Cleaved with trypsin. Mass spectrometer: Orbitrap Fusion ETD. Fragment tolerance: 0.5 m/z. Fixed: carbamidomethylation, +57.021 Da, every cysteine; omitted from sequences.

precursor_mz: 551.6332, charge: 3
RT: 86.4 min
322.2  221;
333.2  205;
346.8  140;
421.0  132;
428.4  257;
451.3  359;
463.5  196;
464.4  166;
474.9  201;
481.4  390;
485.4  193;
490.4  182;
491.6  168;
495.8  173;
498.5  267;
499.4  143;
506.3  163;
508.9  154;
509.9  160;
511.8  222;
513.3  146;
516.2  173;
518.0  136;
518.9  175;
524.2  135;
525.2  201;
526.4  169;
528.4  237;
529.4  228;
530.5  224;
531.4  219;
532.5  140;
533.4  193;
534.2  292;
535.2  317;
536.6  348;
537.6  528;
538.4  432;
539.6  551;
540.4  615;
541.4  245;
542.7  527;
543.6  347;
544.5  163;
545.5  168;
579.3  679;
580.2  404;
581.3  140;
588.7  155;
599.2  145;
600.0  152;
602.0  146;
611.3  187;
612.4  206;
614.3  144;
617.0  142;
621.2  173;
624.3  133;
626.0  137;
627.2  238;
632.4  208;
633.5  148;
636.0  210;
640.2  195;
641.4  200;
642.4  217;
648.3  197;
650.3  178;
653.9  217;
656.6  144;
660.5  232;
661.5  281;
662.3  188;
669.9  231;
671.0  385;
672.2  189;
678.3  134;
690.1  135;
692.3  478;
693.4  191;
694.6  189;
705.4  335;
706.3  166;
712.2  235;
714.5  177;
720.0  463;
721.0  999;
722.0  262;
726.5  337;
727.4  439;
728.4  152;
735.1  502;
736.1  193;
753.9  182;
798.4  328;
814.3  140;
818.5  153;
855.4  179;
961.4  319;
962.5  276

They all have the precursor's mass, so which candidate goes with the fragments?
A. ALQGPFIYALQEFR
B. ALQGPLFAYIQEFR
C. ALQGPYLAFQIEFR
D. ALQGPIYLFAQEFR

B - ALQGPLFAYIQEFR. b and y ions matched: 12 for A, 16 for B, 10 for C and 9 for D.

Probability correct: 99%
Peak assignments:
322.2 → y2+
451.3 → y3+
579.3 → y4+
692.3 → y5+
855.4 → y6+
642.4 → y10++
671.0 → y11++
735.1 → y12++
727.4 → b7+
798.4 → b8+
481.4 → b9++
602.0 → b11++
537.6 → y8++ or b10++
693.4 → y5+ 13C
728.4 → b7+ 13C